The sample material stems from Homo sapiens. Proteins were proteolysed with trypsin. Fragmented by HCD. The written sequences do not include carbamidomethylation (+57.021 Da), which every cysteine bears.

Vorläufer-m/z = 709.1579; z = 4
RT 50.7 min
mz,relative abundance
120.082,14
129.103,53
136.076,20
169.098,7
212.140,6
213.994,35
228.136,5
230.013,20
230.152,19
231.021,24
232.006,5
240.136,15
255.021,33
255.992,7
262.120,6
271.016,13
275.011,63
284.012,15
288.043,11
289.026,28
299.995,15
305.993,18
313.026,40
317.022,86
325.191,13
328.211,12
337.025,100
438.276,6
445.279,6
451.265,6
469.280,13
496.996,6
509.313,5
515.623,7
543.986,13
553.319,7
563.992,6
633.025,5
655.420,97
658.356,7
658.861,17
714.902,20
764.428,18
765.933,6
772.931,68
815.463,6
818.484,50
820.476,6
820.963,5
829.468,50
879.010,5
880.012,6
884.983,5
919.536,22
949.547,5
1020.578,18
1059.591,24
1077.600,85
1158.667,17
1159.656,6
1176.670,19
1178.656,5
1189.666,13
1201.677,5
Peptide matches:
1) KTPAAPAKKTSTTFNIVGTTYPINLAK	highly likely
Precursor mass error: +9.7 ppm
Matched intensity: 50%
Cleavages seen: 10 of 26
From protein: Gamma-aminobutyric acid receptor subunit alpha-3 (GABRA3, P34903)
Observed mass: 2832.602 Da
Residues whose order the peaks leave open: K1-T2, P3-A5, P6-N15, P22-I23, N24-K27
Marked peaks: 120.082 (immonium F), 129.103 (y1-18), 136.076 (immonium Y), 169.098 (internal-PA), 212.140 (b2-18), 228.136 (internal-NI), 230.152 (b2), 240.136 (internal-PAA), 262.120 (internal-FN), 325.191 (internal-PIN), 328.211 (y6(2+)), 438.276 (b9-18(2+)), 445.279 (y4), 451.265 (b5-18), 469.280 (b5), 509.313 (internal-PINLA), 515.623 (b15(3+)), 553.319 (b16(3+)), 655.420 (y6), 772.931 (b15(2+)), 818.484 (y7), 820.963 (b16-17(2+)), 829.468 (b16(2+)), 879.010 (b17(2+)), 919.536 (y8), 1020.578 (y9), 1059.591 (y10-18), 1077.600 (y10), 1158.667 (y11-18), 1176.670 (y11)